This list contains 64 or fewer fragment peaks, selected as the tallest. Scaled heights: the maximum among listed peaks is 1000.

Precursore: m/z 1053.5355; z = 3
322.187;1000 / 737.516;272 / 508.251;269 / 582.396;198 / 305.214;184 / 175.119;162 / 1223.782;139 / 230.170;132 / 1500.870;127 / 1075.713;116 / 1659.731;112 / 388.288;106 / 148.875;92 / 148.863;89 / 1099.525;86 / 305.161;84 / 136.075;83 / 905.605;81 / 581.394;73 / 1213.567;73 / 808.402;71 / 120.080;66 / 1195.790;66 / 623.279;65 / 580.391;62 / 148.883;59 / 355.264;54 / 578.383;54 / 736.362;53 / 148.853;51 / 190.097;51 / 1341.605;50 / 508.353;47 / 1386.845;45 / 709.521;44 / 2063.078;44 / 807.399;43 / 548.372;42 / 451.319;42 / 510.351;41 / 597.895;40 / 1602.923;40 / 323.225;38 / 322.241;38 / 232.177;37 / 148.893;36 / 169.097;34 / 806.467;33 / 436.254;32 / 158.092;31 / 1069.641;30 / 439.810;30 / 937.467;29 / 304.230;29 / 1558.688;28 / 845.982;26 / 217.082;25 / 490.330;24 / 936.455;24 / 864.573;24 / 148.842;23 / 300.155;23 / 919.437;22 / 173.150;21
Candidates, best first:
1. [TMTpro]-K[TMTpro]PALGFYDTSEENYQALDADFR (99%)
Mods: a TMTpro tag on the N-terminus and a TMTpro tag on K1; Molecular formula: C130[13C]14H214N30[15N]4O45; Calculated mass: 3157.5853 Da; Precursor mass error: -0.2 ppm; Intensity explained: 54%; Bonds covered: 11 of 21; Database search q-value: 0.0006; Neutral mass: 3157.585 Da
Peak identities: y2 322.187; b1 737.516; y4 508.251; whole tag 305.214; y1 175.119; b8 1500.870; b5 1075.713; y2-NH3 305.161; imm(Y) 136.075; b3 905.605; imm(F) 120.080; y5 623.279; y6 736.362; y11 1341.605; a1 709.521; y7 807.399; internal PA 169.097; y1-NH3 158.092; internal DT 217.082; internal ALD 300.155

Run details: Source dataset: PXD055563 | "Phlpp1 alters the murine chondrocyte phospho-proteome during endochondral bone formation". The sample comes from Mus musculus. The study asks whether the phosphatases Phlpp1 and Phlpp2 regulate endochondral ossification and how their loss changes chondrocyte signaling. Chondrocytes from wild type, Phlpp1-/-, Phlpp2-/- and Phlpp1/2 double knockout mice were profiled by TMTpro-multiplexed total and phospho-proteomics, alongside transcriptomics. Conditions of this sample: material: chondrocytes; extract: total protein (unenriched); fraction: 06. Peptides were produced with trypsin as the protease. The measurements were made on Orbitrap Fusion Lumos.